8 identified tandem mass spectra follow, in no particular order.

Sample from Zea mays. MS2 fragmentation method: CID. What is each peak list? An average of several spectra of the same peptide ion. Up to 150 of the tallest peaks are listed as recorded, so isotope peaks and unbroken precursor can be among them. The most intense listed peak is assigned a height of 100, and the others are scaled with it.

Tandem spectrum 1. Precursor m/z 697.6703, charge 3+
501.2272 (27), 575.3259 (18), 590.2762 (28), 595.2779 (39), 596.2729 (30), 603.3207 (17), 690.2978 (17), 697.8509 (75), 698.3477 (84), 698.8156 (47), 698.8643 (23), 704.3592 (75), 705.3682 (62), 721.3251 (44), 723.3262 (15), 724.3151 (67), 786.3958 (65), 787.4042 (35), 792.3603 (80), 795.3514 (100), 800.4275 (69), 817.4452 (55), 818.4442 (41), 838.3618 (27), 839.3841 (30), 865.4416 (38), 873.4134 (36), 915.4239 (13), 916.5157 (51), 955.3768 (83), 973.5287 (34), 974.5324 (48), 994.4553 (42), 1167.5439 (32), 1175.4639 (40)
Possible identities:
1. HPNILELVGYC(+57.02)AEYEQR	almost certain, 99%
Formula: C92H139N25O29S
Assignments:
* 595.2779 = y4
* 724.3151 = y5
* 795.3514 = y6
* 955.3768 = y7
* 1175.4639 = y9
* 575.3259 = b5
* 704.3592 = b6
* 817.4452 = b7
* 916.5157 = b8
* 973.5287 = b9
* 800.4275 = b7-NH3
* 596.2729 = y4 13C
* 705.3682 = b6 13C
* 818.4442 = b7 13C

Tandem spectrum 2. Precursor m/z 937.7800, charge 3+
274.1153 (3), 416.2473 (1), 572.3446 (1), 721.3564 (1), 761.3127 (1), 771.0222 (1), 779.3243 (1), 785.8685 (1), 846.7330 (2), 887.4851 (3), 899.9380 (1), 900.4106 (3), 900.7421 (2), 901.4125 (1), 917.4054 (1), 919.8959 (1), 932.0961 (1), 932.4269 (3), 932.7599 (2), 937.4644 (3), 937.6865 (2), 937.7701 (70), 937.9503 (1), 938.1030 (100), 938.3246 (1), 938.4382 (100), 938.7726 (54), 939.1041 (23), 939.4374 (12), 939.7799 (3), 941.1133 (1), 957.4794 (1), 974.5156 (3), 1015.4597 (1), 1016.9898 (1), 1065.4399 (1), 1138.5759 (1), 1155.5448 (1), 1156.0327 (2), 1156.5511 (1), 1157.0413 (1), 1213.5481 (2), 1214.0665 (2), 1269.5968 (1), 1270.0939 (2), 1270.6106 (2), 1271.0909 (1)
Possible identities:
1. LC(+57.02)LDGGYHVLDESTNYSSDLRPTAK	highly likely, 90%
Formula: C120H187N33O43S
Assignments:
* 416.2473 = y4
* 572.3446 = y5
* 887.4851 = y8
* 974.5156 = y9
* 1016.9898 = y18++
* 1155.5448 = y21++
* 1269.5968 = y23++
* 846.7330 = y23+++
* 274.1153 = b2
* 779.3243 = b7
* 1015.4597 = b9
* 957.4794 = y9-NH3
* 761.3127 = b7-H2O
* 932.0961 = p-NH3+++
* 937.7701 = p+++
* 932.4269 = p-NH3+++ 13C
* 932.7599 = p-NH3+++ 13C2
* 938.1030 = p+++ 13C
* 938.4382 = p+++ 13C2
* 938.7726 = p+++ 13C3
* 1156.0327 = y21++ 13C
* 1156.5511 = y21++ 13C2
* 1157.0413 = y21++ 13C3
* 1270.0939 = y23++ 13C
* 1270.6106 = y23++ 13C2
* 1271.0909 = y23++ 13C3

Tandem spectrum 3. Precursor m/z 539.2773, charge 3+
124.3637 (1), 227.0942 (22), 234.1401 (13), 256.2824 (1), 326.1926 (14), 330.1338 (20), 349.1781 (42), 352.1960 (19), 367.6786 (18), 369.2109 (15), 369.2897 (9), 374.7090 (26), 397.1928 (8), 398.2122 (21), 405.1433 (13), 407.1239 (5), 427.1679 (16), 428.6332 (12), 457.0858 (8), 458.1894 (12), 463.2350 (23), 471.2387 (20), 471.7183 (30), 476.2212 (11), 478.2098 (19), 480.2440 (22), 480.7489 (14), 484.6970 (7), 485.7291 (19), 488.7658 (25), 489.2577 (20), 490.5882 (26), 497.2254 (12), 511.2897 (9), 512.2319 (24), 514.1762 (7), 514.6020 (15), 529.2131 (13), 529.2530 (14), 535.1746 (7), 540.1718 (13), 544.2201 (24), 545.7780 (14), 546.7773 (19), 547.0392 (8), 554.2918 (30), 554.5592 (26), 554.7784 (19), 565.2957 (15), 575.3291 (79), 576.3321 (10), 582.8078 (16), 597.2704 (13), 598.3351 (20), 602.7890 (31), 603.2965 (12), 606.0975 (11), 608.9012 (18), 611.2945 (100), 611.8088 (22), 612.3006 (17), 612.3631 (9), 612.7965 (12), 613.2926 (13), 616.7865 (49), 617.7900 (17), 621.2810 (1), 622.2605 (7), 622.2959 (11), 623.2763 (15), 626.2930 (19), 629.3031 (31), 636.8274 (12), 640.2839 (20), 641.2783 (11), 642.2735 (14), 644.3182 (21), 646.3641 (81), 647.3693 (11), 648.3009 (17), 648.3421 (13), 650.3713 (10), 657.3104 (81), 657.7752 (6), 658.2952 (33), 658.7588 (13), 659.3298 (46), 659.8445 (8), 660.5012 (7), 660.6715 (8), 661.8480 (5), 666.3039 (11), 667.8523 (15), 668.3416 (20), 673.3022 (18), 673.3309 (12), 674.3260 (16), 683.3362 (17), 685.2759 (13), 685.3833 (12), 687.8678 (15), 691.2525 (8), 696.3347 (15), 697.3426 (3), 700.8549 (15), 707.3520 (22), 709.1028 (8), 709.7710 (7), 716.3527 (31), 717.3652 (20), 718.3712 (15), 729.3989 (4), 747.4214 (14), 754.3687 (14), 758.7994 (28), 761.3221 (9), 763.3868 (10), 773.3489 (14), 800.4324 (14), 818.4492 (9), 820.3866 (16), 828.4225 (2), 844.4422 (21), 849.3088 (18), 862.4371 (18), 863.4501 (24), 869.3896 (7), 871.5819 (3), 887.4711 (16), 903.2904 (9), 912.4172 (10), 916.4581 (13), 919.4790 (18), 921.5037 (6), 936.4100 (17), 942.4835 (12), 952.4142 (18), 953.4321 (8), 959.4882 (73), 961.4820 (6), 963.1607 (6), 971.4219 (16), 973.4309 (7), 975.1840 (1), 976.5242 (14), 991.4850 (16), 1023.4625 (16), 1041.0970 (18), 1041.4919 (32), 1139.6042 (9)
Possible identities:
1. KANDDLPDTAILDSK	almost certain, 99%
Formula: C68H114N18O27
Assignments:
* 234.1401 = y2
* 349.1781 = y3
* 575.3291 = y5
* 646.3641 = y6
* 747.4214 = y7
* 862.4371 = y8
* 959.4882 = y9
* 480.2440 = y9++
* 544.2201 = b5
* 657.3104 = b6
* 754.3687 = b7
* 869.3896 = b8
* 485.7291 = b9++
* 1041.4919 = b10
* 729.3989 = y7-H2O
* 844.4422 = y8-H2O
* 942.4835 = y9-NH3
* 471.2387 = y9-H2O++
* 471.7183 = y9-NH3++
* 640.2839 = b6-NH3
* 952.4142 = b9-H2O
* 953.4321 = b9-NH3
* 1023.4625 = b10-H2O
* 512.2319 = b10-H2O++
* 683.3362 = b13-NH3++
* 480.7489 = y9++ 13C
* 576.3321 = y5 13C
* 641.2783 = b6-NH3 13C
* 647.3693 = y6 13C

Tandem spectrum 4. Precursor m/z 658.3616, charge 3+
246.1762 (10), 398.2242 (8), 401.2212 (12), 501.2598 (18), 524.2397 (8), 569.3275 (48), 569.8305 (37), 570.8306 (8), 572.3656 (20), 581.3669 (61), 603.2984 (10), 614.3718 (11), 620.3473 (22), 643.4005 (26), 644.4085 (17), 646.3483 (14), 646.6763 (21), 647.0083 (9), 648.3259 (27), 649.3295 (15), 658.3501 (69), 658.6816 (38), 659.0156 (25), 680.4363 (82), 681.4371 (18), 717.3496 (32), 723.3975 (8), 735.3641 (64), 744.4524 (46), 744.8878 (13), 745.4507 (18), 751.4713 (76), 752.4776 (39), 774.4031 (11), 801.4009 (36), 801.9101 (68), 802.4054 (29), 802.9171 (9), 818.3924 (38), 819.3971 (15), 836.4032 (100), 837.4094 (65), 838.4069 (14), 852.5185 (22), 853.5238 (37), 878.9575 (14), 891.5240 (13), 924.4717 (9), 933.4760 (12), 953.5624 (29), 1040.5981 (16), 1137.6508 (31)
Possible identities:
1. KN(+0.98)GSLFSTPSTTAVALIHK	almost certain, 99%
Formula: C88H145N23O28
Assignments:
* 581.3669 = y5
* 680.4363 = y6
* 751.4713 = y7
* 852.5185 = y8
* 953.5624 = y9
* 1040.5981 = y10
* 1137.6508 = y11
* 569.3275 = y11++
* 501.2598 = b5
* 648.3259 = b6
* 735.3641 = b7
* 836.4032 = b8
* 717.3496 = b7-H2O
* 818.3924 = b8-H2O
* 658.3501 = p+++
* 569.8305 = y11++ 13C
* 649.3295 = b6 13C
* 658.6816 = p+++ 13C
* 659.0156 = p+++ 13C2
* 681.4371 = y6 13C
* 752.4776 = y7 13C
* 819.3971 = b8-H2O 13C
* 837.4094 = b8 13C
* 838.4069 = b8 13C2

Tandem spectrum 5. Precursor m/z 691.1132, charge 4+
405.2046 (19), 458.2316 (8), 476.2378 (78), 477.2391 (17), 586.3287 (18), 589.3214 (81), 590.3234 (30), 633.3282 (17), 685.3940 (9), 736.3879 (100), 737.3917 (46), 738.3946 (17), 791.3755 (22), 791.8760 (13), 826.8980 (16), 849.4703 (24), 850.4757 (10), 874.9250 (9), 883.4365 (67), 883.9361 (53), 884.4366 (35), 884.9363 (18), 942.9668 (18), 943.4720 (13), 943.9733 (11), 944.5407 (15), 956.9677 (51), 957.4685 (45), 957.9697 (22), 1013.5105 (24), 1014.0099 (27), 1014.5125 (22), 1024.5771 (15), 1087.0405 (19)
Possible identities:
1. IATIELFRPHNETQDFLFIATER	highly likely, 90%
Formula: C126H193N33O37
Assignments:
* 405.2046 = y3
* 476.2378 = y4
* 589.3214 = y5
* 736.3879 = y6
* 849.4703 = y7
* 944.5407 = b8
* 883.4365 = b15++
* 956.9677 = b16++
* 1013.5105 = b17++
* 1087.0405 = b18++
* 458.2316 = y4-H2O
* 874.9250 = b15-NH3++
* 477.2391 = y4 13C
* 590.3234 = y5 13C
* 737.3917 = y6 13C
* 738.3946 = y6 13C2
* 850.4757 = y7 13C
* 883.9361 = b15++ 13C
* 884.4366 = b15++ 13C2
* 884.9363 = b15++ 13C3
* 957.4685 = b16++ 13C
* 957.9697 = b16++ 13C2
* 1014.0099 = b17++ 13C
* 1014.5125 = b17++ 13C2

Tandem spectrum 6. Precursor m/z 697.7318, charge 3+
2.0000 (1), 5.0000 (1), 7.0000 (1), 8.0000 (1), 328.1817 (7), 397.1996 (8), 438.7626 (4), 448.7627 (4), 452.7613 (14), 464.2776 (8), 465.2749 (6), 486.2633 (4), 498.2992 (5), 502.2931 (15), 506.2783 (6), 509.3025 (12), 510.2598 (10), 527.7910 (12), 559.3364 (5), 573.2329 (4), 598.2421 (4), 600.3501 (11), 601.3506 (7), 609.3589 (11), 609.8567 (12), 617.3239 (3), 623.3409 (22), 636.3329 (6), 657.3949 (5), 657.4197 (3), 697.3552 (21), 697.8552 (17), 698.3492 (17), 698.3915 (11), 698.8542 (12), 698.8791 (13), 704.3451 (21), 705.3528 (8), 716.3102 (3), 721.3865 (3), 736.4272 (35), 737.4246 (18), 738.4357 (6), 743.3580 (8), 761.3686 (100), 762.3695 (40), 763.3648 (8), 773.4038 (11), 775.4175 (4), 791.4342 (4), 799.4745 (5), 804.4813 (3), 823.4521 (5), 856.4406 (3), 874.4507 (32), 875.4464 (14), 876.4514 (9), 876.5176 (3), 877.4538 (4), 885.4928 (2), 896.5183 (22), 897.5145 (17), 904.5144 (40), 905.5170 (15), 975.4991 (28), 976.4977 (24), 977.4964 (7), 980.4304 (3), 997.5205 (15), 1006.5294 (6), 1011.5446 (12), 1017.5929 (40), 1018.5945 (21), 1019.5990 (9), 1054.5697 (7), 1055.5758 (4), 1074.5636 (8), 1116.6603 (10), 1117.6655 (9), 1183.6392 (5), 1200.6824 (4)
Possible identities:
1. IASTHILPALVTLGSDQNLK	almost certain, 99%
Formula: C93H159N25O29
Assignments:
* 502.2931 = y4
* 617.3239 = y5
* 704.3451 = y6
* 761.3686 = y7
* 874.4507 = y8
* 975.4991 = y9
* 1074.5636 = y10
* 510.2598 = b5
* 623.3409 = b6
* 736.4272 = b7
* 904.5144 = b9
* 452.7613 = b9++
* 1017.5929 = b10
* 509.3025 = b10++
* 1116.6603 = b11
* 609.3589 = b12++
* 743.3580 = y7-H2O
* 856.4406 = y8-H2O
* 600.3501 = b12-H2O++
* 876.5176 = a9
* 465.2749 = int(THIL)
* 609.8567 = b12++ 13C
* 705.3528 = y6 13C
* 737.4246 = b7 13C
* 738.4357 = b7 13C2
* 762.3695 = y7 13C
* 763.3648 = y7 13C2
* 875.4464 = y8 13C
* 876.4514 = y8 13C2
* 877.4538 = y8 13C3
* 905.5170 = b9 13C
* 976.4977 = y9 13C
* 977.4964 = y9 13C2
* 1018.5945 = b10 13C
* 1019.5990 = b10 13C2
* 1117.6655 = b11 13C

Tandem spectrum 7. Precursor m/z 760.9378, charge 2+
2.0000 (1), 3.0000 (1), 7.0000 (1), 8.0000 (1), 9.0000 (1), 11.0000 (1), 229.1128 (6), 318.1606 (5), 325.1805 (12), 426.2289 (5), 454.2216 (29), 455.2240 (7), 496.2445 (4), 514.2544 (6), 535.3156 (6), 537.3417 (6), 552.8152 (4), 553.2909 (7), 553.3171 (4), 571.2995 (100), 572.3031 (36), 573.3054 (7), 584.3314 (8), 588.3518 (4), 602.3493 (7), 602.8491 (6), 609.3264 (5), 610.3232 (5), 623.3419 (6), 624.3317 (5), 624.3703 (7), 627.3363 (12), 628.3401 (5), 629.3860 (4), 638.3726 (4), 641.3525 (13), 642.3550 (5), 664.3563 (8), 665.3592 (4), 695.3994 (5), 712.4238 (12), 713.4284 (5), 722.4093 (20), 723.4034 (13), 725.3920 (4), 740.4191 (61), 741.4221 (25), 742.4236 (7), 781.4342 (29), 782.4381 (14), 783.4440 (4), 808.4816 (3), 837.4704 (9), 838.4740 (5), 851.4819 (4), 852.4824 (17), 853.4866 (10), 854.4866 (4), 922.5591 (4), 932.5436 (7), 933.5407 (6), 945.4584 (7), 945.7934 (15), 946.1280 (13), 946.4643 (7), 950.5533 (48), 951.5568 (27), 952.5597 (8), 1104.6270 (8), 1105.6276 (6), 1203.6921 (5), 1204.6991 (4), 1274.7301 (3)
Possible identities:
1. ILTAGQGVPIPGVAEV	almost certain, 99%
Formula: C69H117N17O21
Assignments:
* 318.1606 = y3
* 571.2995 = y6
* 781.4342 = y8
* 584.3314 = b6
* 641.3525 = b7
* 740.4191 = b8
* 837.4704 = b9
* 950.5533 = b10
* 1104.6270 = b12
* 1203.6921 = b13
* 1274.7301 = b14
* 229.1128 = y2-H2O
* 553.2909 = y6-H2O
* 623.3419 = b7-H2O
* 624.3317 = b7-NH3
* 722.4093 = b8-H2O
* 932.5436 = b10-H2O
* 712.4238 = a8
* 922.5591 = a10
* 325.1805 = int(PGVA)
* 454.2216 = int(PGVAE)
* 535.3156 = int(PIPGVA)
* 455.2240 = int(PGVAE) 13C
* 572.3031 = y6 13C
* 573.3054 = y6 13C2
* 642.3550 = b7 13C
* 713.4284 = a8 13C
* 723.4034 = b8-H2O 13C
* 741.4221 = b8 13C
* 742.4236 = b8 13C2
* 782.4381 = y8 13C
* 783.4440 = y8 13C2
* 838.4740 = b9 13C
* 933.5407 = b10-H2O 13C
* 951.5568 = b10 13C
* 952.5597 = b10 13C2
* 1105.6276 = b12 13C
* 1204.6991 = b13 13C

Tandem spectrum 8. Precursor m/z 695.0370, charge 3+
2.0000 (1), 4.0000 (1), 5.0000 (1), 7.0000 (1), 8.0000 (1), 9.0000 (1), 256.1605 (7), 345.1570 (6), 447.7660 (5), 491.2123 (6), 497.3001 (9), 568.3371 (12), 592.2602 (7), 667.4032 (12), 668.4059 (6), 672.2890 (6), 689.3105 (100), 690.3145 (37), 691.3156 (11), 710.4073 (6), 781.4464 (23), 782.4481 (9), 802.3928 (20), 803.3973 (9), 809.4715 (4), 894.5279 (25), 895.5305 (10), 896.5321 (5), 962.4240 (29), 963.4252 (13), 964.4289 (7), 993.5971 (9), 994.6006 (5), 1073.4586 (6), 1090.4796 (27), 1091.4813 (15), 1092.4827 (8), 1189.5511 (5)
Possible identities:
1. IAALGAAVNLVQC(+57.02)LPTNSDR	almost certain, 99%
Formula: C88H151N27O29S
Assignments:
* 491.2123 = y4
* 592.2602 = y5
* 689.3105 = y6
* 345.1570 = y6++
* 802.3928 = y7
* 962.4240 = y8
* 1090.4796 = y9
* 1189.5511 = y10
* 256.1605 = b3
* 497.3001 = b6
* 568.3371 = b7
* 667.4032 = b8
* 781.4464 = b9
* 894.5279 = b10
* 993.5971 = b11
* 672.2890 = y6-NH3
* 1073.4586 = y9-NH3
* 668.4059 = b8 13C
* 690.3145 = y6 13C
* 691.3156 = y6 13C2
* 782.4481 = b9 13C
* 803.3973 = y7 13C
* 895.5305 = b10 13C
* 896.5321 = b10 13C2
* 963.4252 = y8 13C
* 964.4289 = y8 13C2
* 994.6006 = b11 13C
* 1091.4813 = y9 13C
* 1092.4827 = y9 13C2